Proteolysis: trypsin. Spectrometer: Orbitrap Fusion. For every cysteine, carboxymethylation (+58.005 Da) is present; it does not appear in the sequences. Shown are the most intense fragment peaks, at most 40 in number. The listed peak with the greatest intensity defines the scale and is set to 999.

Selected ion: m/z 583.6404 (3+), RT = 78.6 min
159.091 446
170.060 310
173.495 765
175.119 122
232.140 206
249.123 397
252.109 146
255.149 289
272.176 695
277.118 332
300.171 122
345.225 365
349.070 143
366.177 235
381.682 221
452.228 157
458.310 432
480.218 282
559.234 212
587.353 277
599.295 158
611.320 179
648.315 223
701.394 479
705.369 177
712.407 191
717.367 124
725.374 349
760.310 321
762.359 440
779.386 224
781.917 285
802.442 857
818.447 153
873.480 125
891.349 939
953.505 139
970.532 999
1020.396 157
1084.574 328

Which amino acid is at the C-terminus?
It is arginine (R).

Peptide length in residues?
Length: 15 residues.

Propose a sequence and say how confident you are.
{"WIDIHNPATNELIGR": 0.99}

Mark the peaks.
175.12: y1+
232.14: y2+
345.23: y3+
458.31: y4+
587.35: y5+
701.39: y6+
802.44: y7+
873.48: y8+
970.53: y9+
1084.57: y10+
611.32: y11++
725.37: y13++
781.92: y14++
300.17: b2+
779.39: b6+
953.51: y9-NH3+
762.36: b6-NH3+
381.68: b6-NH3++
272.18: a2+
252.11: int(HN)
366.18: int(DIH)
480.22: int(DIHN)
159.09: imm(W)

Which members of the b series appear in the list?
b2 and b6.

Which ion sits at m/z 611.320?
Identity of m/z 611.320: y11++ - the last 11 residues (HNPATNELIGR), charge 2+.

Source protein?
Methylmalonate-semialdehyde/malonate-semialdehyde dehydrogenase [acylating], mitochondrial (ALDH6A1, A0A8D1DYX8), residues 55 to 69 (shared; other genes: 1).

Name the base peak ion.
The m/z 970.532 peak is y9+, meaning the last 9 residues (PATNELIGR), charge 1+.